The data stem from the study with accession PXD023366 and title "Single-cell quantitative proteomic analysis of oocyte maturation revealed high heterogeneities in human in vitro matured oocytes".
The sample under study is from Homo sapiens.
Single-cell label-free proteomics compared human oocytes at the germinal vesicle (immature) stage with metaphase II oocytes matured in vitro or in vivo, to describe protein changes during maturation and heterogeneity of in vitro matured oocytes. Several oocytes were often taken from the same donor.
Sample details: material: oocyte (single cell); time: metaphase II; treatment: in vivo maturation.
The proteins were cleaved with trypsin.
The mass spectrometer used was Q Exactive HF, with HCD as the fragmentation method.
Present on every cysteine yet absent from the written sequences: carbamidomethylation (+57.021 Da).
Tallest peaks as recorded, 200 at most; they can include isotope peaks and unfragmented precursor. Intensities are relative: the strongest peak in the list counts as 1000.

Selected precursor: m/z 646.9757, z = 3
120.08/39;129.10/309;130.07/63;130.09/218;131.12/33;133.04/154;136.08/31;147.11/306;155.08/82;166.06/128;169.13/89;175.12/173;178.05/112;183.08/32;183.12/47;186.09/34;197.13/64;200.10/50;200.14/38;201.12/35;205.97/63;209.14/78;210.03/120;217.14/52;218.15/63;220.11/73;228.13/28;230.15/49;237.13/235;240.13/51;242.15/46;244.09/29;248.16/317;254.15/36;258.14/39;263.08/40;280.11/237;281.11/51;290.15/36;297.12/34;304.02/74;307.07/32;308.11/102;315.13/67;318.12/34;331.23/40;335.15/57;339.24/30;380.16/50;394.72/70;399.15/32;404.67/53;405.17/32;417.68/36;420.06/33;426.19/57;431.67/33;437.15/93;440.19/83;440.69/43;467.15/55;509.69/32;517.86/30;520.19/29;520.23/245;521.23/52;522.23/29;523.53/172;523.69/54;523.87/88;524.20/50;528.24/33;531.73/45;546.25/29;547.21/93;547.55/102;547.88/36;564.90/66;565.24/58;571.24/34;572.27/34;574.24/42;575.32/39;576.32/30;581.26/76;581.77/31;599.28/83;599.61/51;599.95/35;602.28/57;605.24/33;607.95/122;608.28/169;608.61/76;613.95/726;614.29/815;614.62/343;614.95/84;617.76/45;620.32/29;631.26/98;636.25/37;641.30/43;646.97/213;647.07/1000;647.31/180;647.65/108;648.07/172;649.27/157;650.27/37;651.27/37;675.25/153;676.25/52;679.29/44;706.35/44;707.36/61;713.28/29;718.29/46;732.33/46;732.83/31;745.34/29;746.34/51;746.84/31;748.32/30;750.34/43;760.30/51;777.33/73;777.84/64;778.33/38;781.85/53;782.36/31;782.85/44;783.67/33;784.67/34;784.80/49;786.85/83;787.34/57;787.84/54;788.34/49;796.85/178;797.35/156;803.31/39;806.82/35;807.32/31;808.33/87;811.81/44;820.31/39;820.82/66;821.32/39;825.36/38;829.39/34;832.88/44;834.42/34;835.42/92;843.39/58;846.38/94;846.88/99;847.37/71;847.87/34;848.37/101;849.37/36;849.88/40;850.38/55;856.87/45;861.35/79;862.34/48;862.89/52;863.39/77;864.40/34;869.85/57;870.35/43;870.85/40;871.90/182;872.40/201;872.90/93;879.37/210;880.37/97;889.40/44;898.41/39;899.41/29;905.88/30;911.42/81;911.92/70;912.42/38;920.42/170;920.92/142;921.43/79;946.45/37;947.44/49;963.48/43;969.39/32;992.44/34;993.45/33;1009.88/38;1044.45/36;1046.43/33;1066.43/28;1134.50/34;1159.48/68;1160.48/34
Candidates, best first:
  VPGISQAVQQDSATAAETK + a calcium ion in place of two protons (+37.947 Da) (site open), low
Observed mass: 1937.905 Da
Annotated peaks: y1+ (147.11); y2+ (248.16); y6+ (620.32); y15++ (786.85); y16++ (843.39); y17++ (871.90); y18++ (920.42); y18+++ (613.95); b2+ (197.13); b3+ (254.15); y1-H2O+ (129.10); y1-NH3+ (130.09); y2-H2O+ (230.15); y17-H2O++ (862.89); y17-NH3++ (863.39); y18-H2O++ (911.42); a2+ (169.13); parent-NH3+++ (641.30); parent+++ (646.97); y18+++ isotope (614.29); y18+++ 2nd isotope (614.62); y18+++ 3rd isotope (614.95); parent+++ isotope (647.31); parent+++ 2nd isotope (647.65); y15++ isotope (787.34); y15++ 2nd isotope (787.84); y15++ 3rd isotope (788.34); y17++ isotope (872.40); y17++ 2nd isotope (872.90); y18-H2O++ isotope (911.92); y18-H2O++ 2nd isotope (912.42); y18++ isotope (920.92); y18++ 2nd isotope (921.43)